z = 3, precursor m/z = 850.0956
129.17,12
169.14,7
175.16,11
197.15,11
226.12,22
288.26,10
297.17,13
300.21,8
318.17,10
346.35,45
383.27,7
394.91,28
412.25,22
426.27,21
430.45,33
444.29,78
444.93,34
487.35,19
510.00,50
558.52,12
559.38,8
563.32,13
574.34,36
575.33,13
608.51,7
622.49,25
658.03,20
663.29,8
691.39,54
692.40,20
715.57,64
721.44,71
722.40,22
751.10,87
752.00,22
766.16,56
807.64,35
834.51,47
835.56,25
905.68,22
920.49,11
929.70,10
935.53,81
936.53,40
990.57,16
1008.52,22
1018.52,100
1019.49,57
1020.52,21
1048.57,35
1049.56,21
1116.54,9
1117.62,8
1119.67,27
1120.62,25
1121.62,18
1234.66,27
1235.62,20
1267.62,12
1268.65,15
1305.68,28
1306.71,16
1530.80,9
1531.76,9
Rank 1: RGPDHQPVMPQADALTLFSSPQR (99%)
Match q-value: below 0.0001
Neutral mass: 2547.265 Da
Identified fragments:
- a1, 129.17
- y1, 175.16
- b2-17, 197.15
- b6^2, 346.35
- y3-17, 383.27
- b7^2, 394.91
- b4, 426.27
- b8^2, 444.29
- y4, 487.35
- b9^2, 510.00
- b10^2, 558.52
- b5, 563.32
- y5, 574.34
- y5 M+1, 575.33
- b11^2, 622.49
- b12^2, 658.03
- a6, 663.29
- b6, 691.39
- b6 M+1, 692.40
- b13^2, 715.57
- y6, 721.44
- y6 M+1, 722.40
- b14^2, 751.10
- y14^2, 766.16
- b15^2, 807.64
- y7, 834.51
- y7 M+1, 835.56
- b17-18^2, 905.68
- y17-18^2, 920.49
- y17^2, 929.70
- y8, 935.53
- y8 M+1, 936.53
- a9, 990.57
- b9, 1018.52
- b9 M+1, 1019.49
- y9, 1048.57
- y9 M+1, 1049.56
- y10, 1119.67
- y11, 1234.66
- y11 M+1, 1235.62
- y12, 1305.68
- y12 M+1, 1306.71
- y14, 1530.80
- y14 M+1, 1531.76

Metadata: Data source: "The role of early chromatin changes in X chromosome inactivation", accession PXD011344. The sample derives from Mus musculus. Recorded for this sample: strain: TX1072 female embryonic stem cell line or derived clone; material: embryonic stem cell nuclear extract; extract: anti-FLAG immunoprecipitation, on-bead digest. Digestion of the proteins employed trypsin. These are HCD spectra acquired on Orbitrap Fusion. Fragment m/z values are accurate only to about 0.5.